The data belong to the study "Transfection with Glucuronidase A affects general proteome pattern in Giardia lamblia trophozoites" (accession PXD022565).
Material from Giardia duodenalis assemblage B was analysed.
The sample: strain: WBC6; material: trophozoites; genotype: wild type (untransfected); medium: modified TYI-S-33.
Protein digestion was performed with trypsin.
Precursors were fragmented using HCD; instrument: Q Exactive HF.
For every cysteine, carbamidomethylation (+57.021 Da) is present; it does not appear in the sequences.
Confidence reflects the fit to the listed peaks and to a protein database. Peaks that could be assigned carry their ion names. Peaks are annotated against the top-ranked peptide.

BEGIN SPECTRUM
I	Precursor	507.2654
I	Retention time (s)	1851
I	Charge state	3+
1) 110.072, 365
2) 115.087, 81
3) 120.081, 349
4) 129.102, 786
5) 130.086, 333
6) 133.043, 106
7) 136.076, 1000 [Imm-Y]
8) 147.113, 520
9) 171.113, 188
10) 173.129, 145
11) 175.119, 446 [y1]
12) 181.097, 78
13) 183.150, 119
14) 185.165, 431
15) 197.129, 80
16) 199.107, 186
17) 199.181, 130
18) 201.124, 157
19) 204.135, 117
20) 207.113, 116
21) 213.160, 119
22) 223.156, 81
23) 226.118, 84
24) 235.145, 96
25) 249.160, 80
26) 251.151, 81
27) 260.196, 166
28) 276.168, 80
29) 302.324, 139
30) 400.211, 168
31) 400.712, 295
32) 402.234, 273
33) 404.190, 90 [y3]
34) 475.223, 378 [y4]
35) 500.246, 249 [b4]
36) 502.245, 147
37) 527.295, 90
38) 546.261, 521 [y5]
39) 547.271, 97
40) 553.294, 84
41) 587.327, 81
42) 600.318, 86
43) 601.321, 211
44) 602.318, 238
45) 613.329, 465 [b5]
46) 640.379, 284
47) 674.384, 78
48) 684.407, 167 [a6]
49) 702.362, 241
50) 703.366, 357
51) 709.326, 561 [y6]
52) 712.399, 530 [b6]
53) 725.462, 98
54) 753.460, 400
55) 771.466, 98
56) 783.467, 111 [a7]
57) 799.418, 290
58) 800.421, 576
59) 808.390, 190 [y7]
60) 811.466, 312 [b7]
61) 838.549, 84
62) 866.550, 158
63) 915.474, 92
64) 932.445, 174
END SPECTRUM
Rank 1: LRDDLVVYAANDR
Assignment confidence: high
PTMs: none
Elemental formula: C65H106N20O22
Calculated mass: 1518.7791 Da
Bond coverage: 8 of 12
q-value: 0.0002